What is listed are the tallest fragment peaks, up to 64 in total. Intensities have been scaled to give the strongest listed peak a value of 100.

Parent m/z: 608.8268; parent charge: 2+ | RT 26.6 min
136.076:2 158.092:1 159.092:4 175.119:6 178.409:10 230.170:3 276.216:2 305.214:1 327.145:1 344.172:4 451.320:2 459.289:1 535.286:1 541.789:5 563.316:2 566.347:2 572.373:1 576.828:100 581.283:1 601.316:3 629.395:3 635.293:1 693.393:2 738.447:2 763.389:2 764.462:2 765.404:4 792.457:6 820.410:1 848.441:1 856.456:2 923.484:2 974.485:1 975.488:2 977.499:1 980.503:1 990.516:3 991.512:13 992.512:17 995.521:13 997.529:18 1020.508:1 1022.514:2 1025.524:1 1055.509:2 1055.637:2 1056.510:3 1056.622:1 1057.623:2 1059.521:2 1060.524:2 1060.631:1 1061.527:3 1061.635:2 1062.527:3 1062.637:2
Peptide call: (tmtpro)-M(ox)ALGYWR - 0.90
Calculated mass: 1215.6395 Da
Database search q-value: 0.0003
Protein: Nicotinate phosphoribosyltransferase (NAPRT, Q6XQN6)
Organism: Homo sapiens
Neutral mass: 1215.639 Da
Stretches of unproven order: A2-L3
Assigned peaks: [(175.12, "y(1)"), (581.28, "y(4)"), (765.40, "y(6)"), (693.39, "b(4)"), (856.46, "b(5)"), (158.09, "y(1)-NH3"), (344.17, "y(2)-NH3"), (459.29, "b(2)-CH4SO"), (572.37, "b(3)-CH4SO"), (629.40, "b(4)-CH4SO"), (792.46, "b(5)-CH4SO"), (576.83, "precursor-CH4SO^2+"), (136.08, "immonium Y"), (159.09, "immonium W"), (305.21, "intact tag")]

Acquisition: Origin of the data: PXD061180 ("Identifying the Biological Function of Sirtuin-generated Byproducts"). In terms of species, the sample is from Homo sapiens. Sample conditions: strain: HCT116; material: cell lysate; extract: soluble fraction after 48-58 °C heat gradient; multiplexed treatments: water control, O-acetyl-ADP-ribose, ADP-ribose, nicotinamide, NAD, AMP (1 mM each). The sample was digested using trypsin. Peptides were fragmented with HCD and the spectra were recorded on Orbitrap Fusion Lumos.